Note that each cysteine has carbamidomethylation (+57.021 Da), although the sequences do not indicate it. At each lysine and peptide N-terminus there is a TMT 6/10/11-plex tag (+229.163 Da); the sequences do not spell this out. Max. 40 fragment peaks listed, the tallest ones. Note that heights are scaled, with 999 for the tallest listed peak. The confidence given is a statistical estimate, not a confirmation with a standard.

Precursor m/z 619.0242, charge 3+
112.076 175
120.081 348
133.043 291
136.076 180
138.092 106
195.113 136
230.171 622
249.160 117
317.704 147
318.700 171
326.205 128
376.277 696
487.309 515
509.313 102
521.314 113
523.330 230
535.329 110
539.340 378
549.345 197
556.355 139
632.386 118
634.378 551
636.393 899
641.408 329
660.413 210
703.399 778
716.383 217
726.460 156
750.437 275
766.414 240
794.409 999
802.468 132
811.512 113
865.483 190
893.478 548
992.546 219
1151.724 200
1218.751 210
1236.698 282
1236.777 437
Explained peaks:
mz,ion
376.277,y_1 +K
539.340,y_2 +Y
636.393,y_3 +P
318.700,y_3++
750.437,y_4 +N
487.309,b_3 +SGL
634.378,b_4 +F
794.409,b_5 +C
893.478,b_6 +V
992.546,b_7 +V
766.414,a_5
865.483,a_6
120.081,imm(F)
133.043,imm(C(cam))
136.076,imm(Y)
230.171,intact tag
Top hit: SGLFCVVINPYK
Reliability: firm, 99%
Mods: only the fixed ones | Molecular formula: C81[13C]8H141N17[15N]2O21S | Calculated monoisotopic mass: 1854.0479 Da | Intensity explained: 59% | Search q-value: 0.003 | Cleavage: one end was not made by the enzyme | Residues whose order the peaks leave open: S1-L3

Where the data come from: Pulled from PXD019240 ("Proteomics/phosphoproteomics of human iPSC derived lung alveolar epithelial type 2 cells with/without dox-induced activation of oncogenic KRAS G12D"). Species sampled: Homo sapiens. Protease for the digest: trypsin. Instrument used: Q Exactive HF-X. The software merged each recognised isotope cluster into one peak at charge 1.